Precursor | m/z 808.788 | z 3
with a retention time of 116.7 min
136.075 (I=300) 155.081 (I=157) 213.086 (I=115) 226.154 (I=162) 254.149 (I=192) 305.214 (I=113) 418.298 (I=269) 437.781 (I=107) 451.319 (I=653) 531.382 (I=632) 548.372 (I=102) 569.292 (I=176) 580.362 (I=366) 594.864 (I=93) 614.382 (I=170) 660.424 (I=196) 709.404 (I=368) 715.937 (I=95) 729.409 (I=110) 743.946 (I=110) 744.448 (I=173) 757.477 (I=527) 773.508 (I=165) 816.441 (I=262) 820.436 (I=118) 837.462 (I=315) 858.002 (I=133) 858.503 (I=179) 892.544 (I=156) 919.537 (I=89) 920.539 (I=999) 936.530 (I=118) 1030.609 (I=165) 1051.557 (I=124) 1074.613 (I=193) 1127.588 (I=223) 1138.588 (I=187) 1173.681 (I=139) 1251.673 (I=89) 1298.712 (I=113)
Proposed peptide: (+304.21)-LLPEYPGVLSDVQEEK(+304.21)
Confidence in the match: 0.99
PTMs: a TMTpro tag on the N-terminus and a TMTpro tag on K16; Molecular formula: C98[13C]14H180N20[15N]4O34; Theoretical neutral mass: 2423.3445 Da; Share of listed intensity explained: 69%; Cleavages seen: 13 of 15; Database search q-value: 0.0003; Taxon: Homo sapiens; Neutral mass: 2423.342 Da
Assignments:
136.075 (I=300)[imm. Y] 155.081 (I=157)[internal-PG] 213.086 (I=115)[none] 226.154 (I=162)[none] 254.149 (I=192)[internal-PGV] 305.214 (I=113)[intact tag] 418.298 (I=269)[b1+] 437.781 (I=107)[none] 451.319 (I=653)[y1+] 531.382 (I=632)[b2+] 548.372 (I=102)[none] 569.292 (I=176)[internal-PGVLSD] 580.362 (I=366)[y2+] 594.864 (I=93)[none] 614.382 (I=170)[none] 660.424 (I=196)[none] 709.404 (I=368)[y3+] 715.937 (I=95)[none] 729.409 (I=110)[none] 743.946 (I=110)[none] 744.448 (I=173)[none] 757.477 (I=527)[b4+] 773.508 (I=165)[none] 816.441 (I=262)[none] 820.436 (I=118)[y4-NH3+] 837.462 (I=315)[y4+] 858.002 (I=133)[none] 858.503 (I=179)[none] 892.544 (I=156)[a5+] 919.537 (I=89)[none] 920.539 (I=999)[b5+] 936.530 (I=118)[y5+] 1030.609 (I=165)[none] 1051.557 (I=124)[y6+] 1074.613 (I=193)[b7+] 1127.588 (I=223)[none] 1138.588 (I=187)[y7+] 1173.681 (I=139)[b8+] 1251.673 (I=89)[y8+] 1298.712 (I=113)[none]

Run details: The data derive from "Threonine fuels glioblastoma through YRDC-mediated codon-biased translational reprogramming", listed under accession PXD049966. The sample material stems from Homo sapiens. Recorded for this sample: strain: GSC456; material: glioblastoma stem cells; health: glioblastoma; fraction: 04. Digestion: trypsin. For these measurements the instrument was Orbitrap Fusion Lumos and fragmentation was done by HCD.